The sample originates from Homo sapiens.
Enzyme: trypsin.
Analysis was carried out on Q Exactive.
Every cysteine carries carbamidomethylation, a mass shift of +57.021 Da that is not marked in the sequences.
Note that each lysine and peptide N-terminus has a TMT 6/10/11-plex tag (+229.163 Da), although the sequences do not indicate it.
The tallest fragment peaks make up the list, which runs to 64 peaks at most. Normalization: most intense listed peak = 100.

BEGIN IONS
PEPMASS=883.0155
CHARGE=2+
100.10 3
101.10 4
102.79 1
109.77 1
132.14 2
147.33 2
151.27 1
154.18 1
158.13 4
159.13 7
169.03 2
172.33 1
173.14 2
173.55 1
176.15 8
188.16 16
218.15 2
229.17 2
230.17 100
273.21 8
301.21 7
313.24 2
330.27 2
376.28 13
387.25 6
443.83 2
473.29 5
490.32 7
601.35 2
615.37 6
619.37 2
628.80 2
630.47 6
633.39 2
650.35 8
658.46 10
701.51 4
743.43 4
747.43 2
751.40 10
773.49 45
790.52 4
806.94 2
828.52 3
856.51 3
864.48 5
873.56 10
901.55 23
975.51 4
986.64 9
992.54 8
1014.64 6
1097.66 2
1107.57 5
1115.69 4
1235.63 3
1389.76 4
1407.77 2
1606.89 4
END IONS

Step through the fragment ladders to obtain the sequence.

Neutral mass 1764.016 Da (precursor m/z 883.0155, 2+).

In the y series, reading runs from the C-terminus and begins at water plus a proton (19.018):
y1 376.28: +357.26 = K(+229.16)
y2 490.32: +114.04 = N
y3 650.35: +160.03 = C(+57.02)
y4 751.40: +101.05 = T
y5 864.48: +113.08 = L/I
y6 992.54: +128.06 = Q
y7 1107.57: +115.03 = D
Mass difference, last y ion to MH+: 657.45 = perhaps A + K(+229.16), after taking off the terminal +229.16 (order unknown)

b series, read from the N-terminus, beginning at a proton (1.007):
b1 301.21: +300.20 = A with the terminal +229.16
b2 658.46: +357.25 = K(+229.16)
b3 773.49: +115.03 = D
b4 901.55: +128.06 = Q
b5 1014.64: +113.09 = L/I
b6 1115.69: +101.05 = T
b8 1389.76: +274.07 = perhaps C(+57.02) + N (order unknown)
How far from the last b ion to MH+ minus water? 357.25 = K(+229.16)

The matching peptide is AKDQLTCNK; 1764.017 Da is its calculated mass. The ladders do not distinguish L from I.

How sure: almost certain
Annotated peaks:
whole tag: 230.17
a1: 273.21
b1: 301.21
y1: 376.28
y2-NH3: 473.29
y2: 490.32
int. KDQ: 601.35
a2: 630.47
y3: 650.35
b2: 658.46
y4: 751.40
b3: 773.49
y5: 864.48
a4: 873.56
b4: 901.55
y6-NH3: 975.51
a5: 986.64
y6: 992.54
b5: 1014.64
y7: 1107.57
b6: 1115.69
b8: 1389.76